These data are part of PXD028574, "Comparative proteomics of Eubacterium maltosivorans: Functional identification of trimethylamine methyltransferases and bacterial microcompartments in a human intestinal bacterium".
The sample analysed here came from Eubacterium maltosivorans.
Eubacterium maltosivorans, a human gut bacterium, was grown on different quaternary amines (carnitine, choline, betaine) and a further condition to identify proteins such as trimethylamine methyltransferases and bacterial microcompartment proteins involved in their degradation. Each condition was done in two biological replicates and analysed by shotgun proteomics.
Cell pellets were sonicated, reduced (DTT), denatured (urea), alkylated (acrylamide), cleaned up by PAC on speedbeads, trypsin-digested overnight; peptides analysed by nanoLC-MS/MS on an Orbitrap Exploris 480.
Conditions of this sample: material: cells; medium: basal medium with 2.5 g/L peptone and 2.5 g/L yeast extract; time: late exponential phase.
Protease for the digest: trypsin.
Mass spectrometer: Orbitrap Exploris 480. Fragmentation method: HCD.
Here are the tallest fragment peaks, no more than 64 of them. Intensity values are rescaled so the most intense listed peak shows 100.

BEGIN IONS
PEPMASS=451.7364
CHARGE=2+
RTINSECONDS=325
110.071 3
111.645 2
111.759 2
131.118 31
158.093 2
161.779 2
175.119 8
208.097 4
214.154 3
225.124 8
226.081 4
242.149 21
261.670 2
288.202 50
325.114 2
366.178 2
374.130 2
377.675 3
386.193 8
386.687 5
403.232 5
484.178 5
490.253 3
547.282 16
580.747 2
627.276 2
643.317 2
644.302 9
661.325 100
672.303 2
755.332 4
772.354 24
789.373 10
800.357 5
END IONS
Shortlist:
1) LQNGSDIR (99%)
Modified residues: none; Monoisotopic mass: 901.4617 Da; Precursor error: -3.9 ppm; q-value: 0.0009; Source protein: Phosphomannomutase/phosphoglucomutase (CPZ25_015440, A0A4P9CDA5); Protein positions: 9-16; Measured neutral mass: 901.458 Da; Residues whose order the peaks leave open: none
Fragment annotation: 175.119: y1, 288.202: y2, 403.232: y3, 490.253: y4, 547.282: y5, 661.325: y6, 789.373: y7, 242.149: b2, 158.093: y1-NH3, 643.317: y6-H2O, 644.302: y6-NH3, 772.354: y7-NH3, 386.193: y7-H2O++, 386.687: y7-NH3++, 225.124: b2-NH3, 214.154: a2, 374.130: internal-NGSD